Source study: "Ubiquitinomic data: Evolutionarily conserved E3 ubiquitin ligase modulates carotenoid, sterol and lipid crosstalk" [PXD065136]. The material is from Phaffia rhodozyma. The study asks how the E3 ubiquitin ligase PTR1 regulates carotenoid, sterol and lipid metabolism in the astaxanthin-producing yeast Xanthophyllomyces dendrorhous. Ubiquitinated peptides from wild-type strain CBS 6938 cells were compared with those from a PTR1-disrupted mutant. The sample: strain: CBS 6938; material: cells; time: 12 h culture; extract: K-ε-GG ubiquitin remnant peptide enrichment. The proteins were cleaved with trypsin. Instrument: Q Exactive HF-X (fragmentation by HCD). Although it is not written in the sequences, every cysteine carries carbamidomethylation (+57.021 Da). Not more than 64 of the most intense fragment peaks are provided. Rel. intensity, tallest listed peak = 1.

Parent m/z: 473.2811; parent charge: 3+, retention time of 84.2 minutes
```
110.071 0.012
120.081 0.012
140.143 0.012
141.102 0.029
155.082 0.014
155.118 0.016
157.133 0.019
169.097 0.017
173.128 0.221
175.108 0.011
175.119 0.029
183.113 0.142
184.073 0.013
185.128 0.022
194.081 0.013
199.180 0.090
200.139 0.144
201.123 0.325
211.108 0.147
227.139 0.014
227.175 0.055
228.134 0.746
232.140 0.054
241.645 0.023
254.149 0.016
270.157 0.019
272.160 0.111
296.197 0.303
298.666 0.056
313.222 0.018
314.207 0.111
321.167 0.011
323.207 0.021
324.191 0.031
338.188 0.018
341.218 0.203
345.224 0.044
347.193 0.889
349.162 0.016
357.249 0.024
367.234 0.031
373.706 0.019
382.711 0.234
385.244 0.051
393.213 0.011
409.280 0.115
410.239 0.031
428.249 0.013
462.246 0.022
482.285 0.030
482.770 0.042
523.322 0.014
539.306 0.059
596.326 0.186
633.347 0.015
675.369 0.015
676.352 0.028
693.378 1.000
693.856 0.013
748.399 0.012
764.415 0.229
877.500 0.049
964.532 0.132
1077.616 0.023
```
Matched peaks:
ion	m/z
H immonium	110.071
int AP-CO	141.102
int PG	155.082
int LA-CO	157.133
int AP	169.097
int LS-CO	173.128
y1	175.119
int LS-H2O	183.113
int LA	185.128
int LL-CO	199.180
a2	200.139
int LS	201.123
b2-NH3	211.108
int LL	227.175
b2	228.134
y2	232.140
y4++	241.645
int SLA-H2O	254.149
y5++	270.157
int SLA	272.160
int LLS-H2O	296.197
y6++	298.666
a3	313.222
int LLS	314.207
b3-H2O	323.207
b3-NH3	324.191
b3	341.218
y3	345.224
y7++	347.193
int PGGH	349.162
y8++	382.711
int LSLA	385.244
int NLLS	428.249
int PGGHL	462.246
y4	482.285
y10++	482.770
b5-H2O	523.322
y5	539.306
y6	596.326
y7-NH3	676.352
y7	693.378
y8	764.415
y9	877.500
y10	964.532
y11	1077.616
First choice: LNLLSLAPGGHLGR (secure, 99%)
Calculated monoisotopic mass: 1416.8201 Da
Mass error: +0.9 ppm
Matched intensity: 94%
Protein: 60s ribosomal protein l4 l1 l2 (A0A0F7SLF2)
Precursor neutral mass: 1416.821 Da
Residues the ladder does not order: L1-N2